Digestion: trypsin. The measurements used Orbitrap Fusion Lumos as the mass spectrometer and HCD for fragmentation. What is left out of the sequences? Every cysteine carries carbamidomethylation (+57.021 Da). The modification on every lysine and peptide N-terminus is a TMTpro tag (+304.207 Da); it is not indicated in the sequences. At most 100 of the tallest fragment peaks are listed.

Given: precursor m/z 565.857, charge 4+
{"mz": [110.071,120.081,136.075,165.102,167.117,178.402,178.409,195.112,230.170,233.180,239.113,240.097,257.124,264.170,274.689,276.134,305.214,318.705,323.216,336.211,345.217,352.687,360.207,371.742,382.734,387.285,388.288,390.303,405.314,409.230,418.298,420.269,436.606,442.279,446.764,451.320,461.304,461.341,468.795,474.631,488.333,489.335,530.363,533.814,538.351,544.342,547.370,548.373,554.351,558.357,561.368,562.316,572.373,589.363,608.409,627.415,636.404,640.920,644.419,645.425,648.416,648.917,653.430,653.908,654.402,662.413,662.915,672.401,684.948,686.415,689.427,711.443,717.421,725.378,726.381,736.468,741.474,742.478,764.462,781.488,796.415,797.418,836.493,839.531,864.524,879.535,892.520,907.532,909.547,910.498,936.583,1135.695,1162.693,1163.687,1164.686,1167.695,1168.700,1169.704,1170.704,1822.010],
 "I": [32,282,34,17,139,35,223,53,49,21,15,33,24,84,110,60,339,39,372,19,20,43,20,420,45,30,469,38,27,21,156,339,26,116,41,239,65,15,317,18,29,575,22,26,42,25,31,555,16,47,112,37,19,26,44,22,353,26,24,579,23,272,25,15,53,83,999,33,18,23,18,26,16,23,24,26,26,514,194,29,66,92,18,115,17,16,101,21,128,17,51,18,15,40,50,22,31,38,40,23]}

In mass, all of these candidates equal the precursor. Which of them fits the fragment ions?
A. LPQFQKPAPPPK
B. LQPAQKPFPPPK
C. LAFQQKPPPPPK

C fits best. b and y ions matched in the spectrum: 8 for A, 8 for B and 19 for C.

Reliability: 99%
Fragment matches: 662.915: b6++, 645.425: y3, 489.335: b2, 548.373: y2, 742.478: y4, 371.742: y4++, 323.216: y3++, 636.404: b3, 305.214: intact tag, 420.269: y5++, 468.795: y6++, 120.081: immonium F, 451.320: y1, 764.462: b4, 418.298: b1, 167.117: PP-CO internal, 839.531: y5, 561.368: QK internal, 274.689: y2++, 892.520: b5, 276.134: FQ internal, 654.402: b6-NH3++, 195.112: PP internal, 936.583: y6, 608.409: a3, 390.303: a1, 736.468: a4, 711.443: b7++, 257.124: QQ internal, 530.363: y2-H2O, 627.415: y3-H2O, 689.427: QQK internal, 836.493: FQQK internal, 684.948: y7++, 864.524: a5, 461.341: a2, 653.908: b6-H2O++